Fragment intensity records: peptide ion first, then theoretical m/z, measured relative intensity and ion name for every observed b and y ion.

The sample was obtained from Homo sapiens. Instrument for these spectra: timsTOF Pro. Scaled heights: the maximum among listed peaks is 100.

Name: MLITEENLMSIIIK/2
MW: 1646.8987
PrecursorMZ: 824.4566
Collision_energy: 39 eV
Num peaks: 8
573.397 48 y5
704.438 100 y6
817.522 88 y7
931.565 54 y8
944.476 44 b8
1189.650 44 y10
1290.697 38 y11
1403.781 40 y12

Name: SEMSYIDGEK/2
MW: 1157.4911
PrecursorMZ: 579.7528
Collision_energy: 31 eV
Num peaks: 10
276.155 32 y2
333.177 36 y3
348.122 35 b3
435.154 48 b4
448.204 95 y4
561.288 81 y5
724.351 27 y6
811.383 100 y7
942.424 70 y8
1071.466 16 y9

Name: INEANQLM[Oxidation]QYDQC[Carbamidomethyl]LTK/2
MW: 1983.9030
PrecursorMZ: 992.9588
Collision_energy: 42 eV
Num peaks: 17
357.177 53 b3
428.214 62 b4
521.275 77 y4
542.257 45 b5
649.334 52 y5
670.315 73 b6
764.361 100 y6
783.400 49 b7
927.424 53 y7
930.435 60 b8
1055.483 71 y8
1058.494 35 b9
1202.518 42 y9
1315.602 16 y10
1336.584 38 b11
1464.642 58 b12
1557.704 21 y12

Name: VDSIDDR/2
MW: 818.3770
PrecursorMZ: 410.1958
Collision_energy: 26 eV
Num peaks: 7
215.103 43 b2
290.146 75 y2
405.173 38 y3
415.219 4 b4
518.257 35 y4
605.289 100 y5
720.316 78 y6

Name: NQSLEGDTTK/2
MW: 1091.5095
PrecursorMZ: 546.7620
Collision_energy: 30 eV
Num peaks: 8
248.160 100 y2
330.141 87 b3
464.235 37 y4
521.257 71 y5
572.267 65 b5
650.299 7 y6
763.383 29 y7
850.415 55 y8

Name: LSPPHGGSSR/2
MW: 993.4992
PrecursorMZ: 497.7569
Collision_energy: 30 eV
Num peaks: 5
262.151 89 y2
349.183 94 y3
697.338 46 y7
733.363 36 b8
881.422 100 y9

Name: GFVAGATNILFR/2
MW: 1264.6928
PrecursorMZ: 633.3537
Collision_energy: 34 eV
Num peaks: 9
304.166 66 b3
435.271 52 y3
662.398 24 y5
763.446 74 y6
834.483 61 y7
891.505 76 y8
944.520 34 b10
962.542 100 y9
1061.610 57 y10

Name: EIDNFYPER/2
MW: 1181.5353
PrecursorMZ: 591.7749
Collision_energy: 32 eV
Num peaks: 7
401.214 57 y3
472.204 57 b4
564.278 100 y4
619.272 32 b5
711.346 45 y5
825.389 53 y6
940.416 25 y7

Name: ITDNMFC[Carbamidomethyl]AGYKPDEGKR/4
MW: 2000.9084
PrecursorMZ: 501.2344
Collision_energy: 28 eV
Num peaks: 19
351.182 68 y6^2+
360.235 58 y3
415.230 72 y7^2+
444.209 38 b4
489.278 100 y4
560.791 5 y10^2+
575.249 60 b5
604.305 28 y5
640.806 98 y11^2+
701.358 76 y6
714.340 39 y12^2+
722.318 18 b6
779.861 22 y13^2+
829.453 69 y7
836.882 55 y14^2+
992.516 38 y8
1049.537 28 y9
1120.575 30 y10
1280.605 4 y11

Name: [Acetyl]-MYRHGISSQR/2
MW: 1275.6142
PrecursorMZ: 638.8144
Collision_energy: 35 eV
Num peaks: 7
493.223 50 b3
590.326 100 y5
630.282 31 b4
647.347 78 y6
687.303 43 b5
784.406 69 y7
1102.510 35 b9